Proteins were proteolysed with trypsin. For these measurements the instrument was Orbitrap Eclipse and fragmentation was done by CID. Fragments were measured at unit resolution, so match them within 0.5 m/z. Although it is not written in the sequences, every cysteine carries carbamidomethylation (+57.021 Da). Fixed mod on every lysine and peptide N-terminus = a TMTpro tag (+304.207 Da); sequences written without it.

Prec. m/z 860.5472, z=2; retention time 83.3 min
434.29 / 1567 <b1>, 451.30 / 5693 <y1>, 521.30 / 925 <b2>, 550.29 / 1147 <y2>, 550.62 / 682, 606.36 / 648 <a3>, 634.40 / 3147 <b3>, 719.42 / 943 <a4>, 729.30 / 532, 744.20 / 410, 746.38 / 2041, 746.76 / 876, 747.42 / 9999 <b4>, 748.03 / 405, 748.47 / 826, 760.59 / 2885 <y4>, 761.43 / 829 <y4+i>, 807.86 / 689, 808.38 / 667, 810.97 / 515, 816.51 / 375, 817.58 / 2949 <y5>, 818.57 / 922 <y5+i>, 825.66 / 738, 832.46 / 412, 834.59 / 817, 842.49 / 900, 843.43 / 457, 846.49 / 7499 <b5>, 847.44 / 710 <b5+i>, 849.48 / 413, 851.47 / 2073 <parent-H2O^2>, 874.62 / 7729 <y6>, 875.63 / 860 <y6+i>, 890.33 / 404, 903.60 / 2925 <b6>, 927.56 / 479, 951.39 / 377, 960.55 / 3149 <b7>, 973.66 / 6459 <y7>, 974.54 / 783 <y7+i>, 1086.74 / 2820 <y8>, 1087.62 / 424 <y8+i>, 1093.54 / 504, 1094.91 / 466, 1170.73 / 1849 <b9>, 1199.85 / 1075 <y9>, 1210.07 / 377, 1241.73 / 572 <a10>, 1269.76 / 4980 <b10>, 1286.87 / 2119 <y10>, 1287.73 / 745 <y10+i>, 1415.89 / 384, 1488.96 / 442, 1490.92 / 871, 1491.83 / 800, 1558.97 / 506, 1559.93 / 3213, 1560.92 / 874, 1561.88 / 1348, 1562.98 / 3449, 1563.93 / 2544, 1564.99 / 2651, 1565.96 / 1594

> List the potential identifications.
ESLIVGGPLVK
Conf.: 99%